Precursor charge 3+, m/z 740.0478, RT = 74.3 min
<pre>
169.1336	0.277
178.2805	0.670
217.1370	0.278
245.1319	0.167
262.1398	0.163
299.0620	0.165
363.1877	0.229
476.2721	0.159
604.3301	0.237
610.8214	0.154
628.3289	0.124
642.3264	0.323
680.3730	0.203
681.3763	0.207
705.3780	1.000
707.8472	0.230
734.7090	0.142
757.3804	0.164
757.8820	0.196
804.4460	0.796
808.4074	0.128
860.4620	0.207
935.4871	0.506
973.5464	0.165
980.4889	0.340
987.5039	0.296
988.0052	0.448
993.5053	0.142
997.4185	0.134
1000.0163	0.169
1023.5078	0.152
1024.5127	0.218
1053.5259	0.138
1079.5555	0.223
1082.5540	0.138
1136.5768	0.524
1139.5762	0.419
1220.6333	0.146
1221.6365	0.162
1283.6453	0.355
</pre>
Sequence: IMIAGHLDEVGFMVTQITDK - 0.99
Mods: none
Chemical formula: C98H160N24O30S2
Theoretical neutral mass: 2217.1174 Da
Matched intensity: 70%
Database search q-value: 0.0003
Fragment matches:
- a(2), 217.1370
- b(2), 245.1319
- y(2), 262.1398
- y(3), 363.1877
- y(4), 476.2721
- y(5), 604.3301
- y(11)-H2O²⁺, 610.8214
- b(12)²⁺, 642.3264
- y(6), 705.3780
- b(13)²⁺, 707.8472
- b(14)²⁺, 757.3804
- b(14)²⁺ iso1, 757.8820
- y(7), 804.4460
- y(8), 935.4871
- b(9), 980.4889
- y(18)²⁺, 987.5039
- y(18)²⁺ iso1, 988.0052
- b(10), 1079.5555
- y(9), 1082.5540
- b(11), 1136.5768
- y(10), 1139.5762
- y(11)-H2O, 1220.6333
- y(11)-H2O iso1, 1221.6365
- b(12), 1283.6453

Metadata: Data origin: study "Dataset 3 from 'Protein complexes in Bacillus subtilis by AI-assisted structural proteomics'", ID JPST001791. The sample was prepared from Bacillus subtilis subsp. subtilis str. 168. Proteolysis: trypsin. Instrument = Orbitrap Fusion Lumos.